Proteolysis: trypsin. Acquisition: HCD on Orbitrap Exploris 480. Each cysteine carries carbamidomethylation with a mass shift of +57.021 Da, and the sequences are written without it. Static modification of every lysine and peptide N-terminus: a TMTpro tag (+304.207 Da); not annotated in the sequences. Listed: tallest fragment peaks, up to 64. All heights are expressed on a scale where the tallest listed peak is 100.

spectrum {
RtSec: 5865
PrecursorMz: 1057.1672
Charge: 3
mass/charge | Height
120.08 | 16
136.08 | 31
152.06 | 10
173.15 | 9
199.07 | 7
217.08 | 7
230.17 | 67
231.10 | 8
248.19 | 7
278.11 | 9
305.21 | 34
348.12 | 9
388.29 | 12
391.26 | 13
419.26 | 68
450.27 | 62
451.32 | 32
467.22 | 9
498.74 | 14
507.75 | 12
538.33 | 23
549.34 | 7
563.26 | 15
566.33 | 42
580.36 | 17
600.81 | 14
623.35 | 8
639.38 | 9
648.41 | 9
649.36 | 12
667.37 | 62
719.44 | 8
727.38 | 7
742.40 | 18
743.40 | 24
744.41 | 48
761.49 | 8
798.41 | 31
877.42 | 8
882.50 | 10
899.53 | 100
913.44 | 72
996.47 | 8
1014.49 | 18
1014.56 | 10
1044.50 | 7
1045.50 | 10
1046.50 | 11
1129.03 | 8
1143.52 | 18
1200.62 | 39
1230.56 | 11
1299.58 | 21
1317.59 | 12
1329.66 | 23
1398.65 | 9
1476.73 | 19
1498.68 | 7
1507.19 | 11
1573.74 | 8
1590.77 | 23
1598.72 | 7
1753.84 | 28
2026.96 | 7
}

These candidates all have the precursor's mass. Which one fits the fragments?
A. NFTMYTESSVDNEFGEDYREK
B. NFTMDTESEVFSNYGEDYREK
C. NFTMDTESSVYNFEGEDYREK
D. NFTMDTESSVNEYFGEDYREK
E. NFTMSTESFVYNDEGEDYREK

NFTMDTESSVYNFEGEDYREK, candidate C. b and y ion matches: 13 for A, 17 for B, 23 for C, 20 for D and 12 for E.

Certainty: 99%
Peak labels:
mz,ion
120.08,imm. F
136.08,imm. Y
199.07,internal DT-H2O
217.08,internal DT
231.10,internal TE
278.11,internal YN
305.21,tag ion
348.12,internal TMD
391.26,a1
419.26,b1
450.27,y4++
451.32,y1
538.33,a2
566.33,b2
580.36,y2
600.81,y7++
639.38,a3
649.36,b3-H2O
667.37,b3
719.44,y3-NH3
798.41,b4
877.42,y11++
882.50,y4-NH3
899.53,y4
913.44,b5
996.47,b6-H2O
1014.49,b6
1014.56,y5
1129.03,y16++
1143.52,b7
1200.62,y7
1230.56,b8
1299.58,b9-H2O
1317.59,b9
1329.66,y8
1398.65,b10-H2O
1476.73,y9
1573.74,y10-NH3
1590.77,y10
1753.84,y11
2026.96,y14